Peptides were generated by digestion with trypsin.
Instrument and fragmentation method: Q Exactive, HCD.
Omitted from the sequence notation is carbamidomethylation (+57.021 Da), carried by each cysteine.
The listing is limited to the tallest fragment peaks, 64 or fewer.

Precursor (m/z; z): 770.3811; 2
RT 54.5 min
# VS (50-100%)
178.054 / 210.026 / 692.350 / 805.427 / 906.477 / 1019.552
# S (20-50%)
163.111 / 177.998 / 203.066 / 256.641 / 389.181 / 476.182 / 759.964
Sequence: SDGNFLTLTESIDK (90%)
Modified residues: none
Elemental formula: C66H106N16O26
Theoretical neutral mass: 1538.7464 Da
Bond coverage: 5 of 13
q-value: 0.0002
Marked peaks: {"203.066": "b2", "692.350": "y6", "805.427": "y7", "906.477": "y8", "1019.552": "y9"}